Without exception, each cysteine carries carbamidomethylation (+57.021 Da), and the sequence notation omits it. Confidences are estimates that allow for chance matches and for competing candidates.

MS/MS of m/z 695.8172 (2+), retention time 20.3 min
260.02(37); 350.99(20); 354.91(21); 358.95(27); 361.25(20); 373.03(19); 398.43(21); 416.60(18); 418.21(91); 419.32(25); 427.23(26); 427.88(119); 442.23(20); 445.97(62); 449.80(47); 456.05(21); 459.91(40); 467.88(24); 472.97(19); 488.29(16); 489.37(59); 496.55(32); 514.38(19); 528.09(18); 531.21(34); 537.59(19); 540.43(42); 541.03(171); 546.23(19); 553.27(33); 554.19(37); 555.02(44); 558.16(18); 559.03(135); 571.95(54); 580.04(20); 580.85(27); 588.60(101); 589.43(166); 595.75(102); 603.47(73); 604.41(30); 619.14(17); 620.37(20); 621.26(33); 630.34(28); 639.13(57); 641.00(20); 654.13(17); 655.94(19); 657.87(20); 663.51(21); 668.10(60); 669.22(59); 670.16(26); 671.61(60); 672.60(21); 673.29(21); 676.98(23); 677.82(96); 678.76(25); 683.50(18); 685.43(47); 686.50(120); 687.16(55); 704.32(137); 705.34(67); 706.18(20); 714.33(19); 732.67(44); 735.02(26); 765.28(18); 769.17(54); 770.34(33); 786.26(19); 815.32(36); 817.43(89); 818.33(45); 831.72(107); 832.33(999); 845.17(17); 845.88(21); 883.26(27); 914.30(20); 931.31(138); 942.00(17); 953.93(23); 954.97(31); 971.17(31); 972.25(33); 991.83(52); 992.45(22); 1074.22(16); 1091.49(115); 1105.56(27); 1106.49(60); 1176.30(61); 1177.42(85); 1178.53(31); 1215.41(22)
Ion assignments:
621.26 y5
832.33 y7
931.31 y8
1091.49 y9
595.75 y10^2
559.03 b5
815.32 y7-NH3
541.03 b5-H2O
531.21 a5
686.50 precursor-H2O^2
Top candidate: ISVCVPNGDCNR
Confidence: secure
Chemical formula: C54H91N19O20S2 | Matched intensity: 35% | Protein match: GTP cyclohydrolase 1 type 2 homolog (C8U37_10794, A0A2T5ILM7) | Location: 139-150 | Taxon: Trichococcus patagoniensis | Observed mass: 1389.620 Da

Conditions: This sample is of Trichococcus patagoniensis origin. Sample details: strain: DSM 18806T; material: cells; treatment: growth at 0 °C; extract: French press lysate, in-gel tryptic digest; fraction: gel slice c. Proteins were proteolysed with trypsin. Acquired on LTQ Orbitrap with CID. Fragment masses are of low resolution, good to about 0.5 m/z.